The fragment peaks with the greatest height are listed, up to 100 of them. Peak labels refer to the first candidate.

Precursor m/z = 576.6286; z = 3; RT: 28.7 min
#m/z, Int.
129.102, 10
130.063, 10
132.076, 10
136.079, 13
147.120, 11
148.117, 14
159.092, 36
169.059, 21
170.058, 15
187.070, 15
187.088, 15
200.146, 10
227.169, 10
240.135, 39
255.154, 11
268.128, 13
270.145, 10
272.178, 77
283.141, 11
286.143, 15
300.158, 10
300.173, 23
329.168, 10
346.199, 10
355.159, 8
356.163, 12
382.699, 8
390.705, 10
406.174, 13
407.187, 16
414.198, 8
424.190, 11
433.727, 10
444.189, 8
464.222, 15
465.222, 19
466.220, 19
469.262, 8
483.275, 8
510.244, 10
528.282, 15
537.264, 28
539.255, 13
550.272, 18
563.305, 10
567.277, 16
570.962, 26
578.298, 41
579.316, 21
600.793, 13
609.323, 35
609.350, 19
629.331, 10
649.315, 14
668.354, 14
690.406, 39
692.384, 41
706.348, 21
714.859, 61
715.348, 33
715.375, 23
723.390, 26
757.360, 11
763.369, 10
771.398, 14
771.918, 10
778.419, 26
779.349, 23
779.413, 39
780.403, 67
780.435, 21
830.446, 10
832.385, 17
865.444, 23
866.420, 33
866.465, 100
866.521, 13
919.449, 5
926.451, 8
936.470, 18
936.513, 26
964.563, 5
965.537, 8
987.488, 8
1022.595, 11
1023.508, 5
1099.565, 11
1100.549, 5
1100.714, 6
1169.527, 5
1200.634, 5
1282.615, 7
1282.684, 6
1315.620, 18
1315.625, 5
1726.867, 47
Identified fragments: y5 = 609.323 | y6 = 723.390 | y7 = 780.403 | y7++ = 390.705 | y10 = 1099.565 | y10++ = 550.272 | y11++ = 600.793 | y12 = 1315.625 | y13++ = 714.859 | y14++ = 771.398 | b2 = 300.173 | b4 = 528.282 | b5 = 629.331 | y1-H2O = 129.102 | y6-NH3 = 706.348 | y7-NH3 = 763.369 | y9-NH3 = 919.449 | y12-H2O++ = 649.315 | b9-H2O = 987.488 | a2 = 272.178 | precursor-NH3+++ = 570.962 | immonium W = 159.092
Candidates, best first:
- WILDTYGVGNPDHLK, 99%
Modifications: none; Error: -2.3 ppm; Intensity explained: 29%; Bonds covered: 8 of 14; Protein's organism: Opisthorchis viverrini; Precursor neutral mass: 1726.864 Da

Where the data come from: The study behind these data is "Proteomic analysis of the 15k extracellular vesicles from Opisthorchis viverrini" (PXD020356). The sample was taken from Opisthorchis viverrini. The study characterises the proteome of the larger extracellular vesicles (microvesicles pelleting at 15,000 g) released by the liver fluke Opisthorchis viverrini. Vesicles were split into surface-exposed peptides, luminal cargo and membrane-associated proteins, and each fraction was analysed by LC-MS/MS. Sample details: material: extracellular vesicles pelleting at 15,000 g (microvesicles); extract: EV cargo (luminal) proteins. The digest was prepared with trypsin. Measurements were performed with TripleTOF 6600 as the instrument.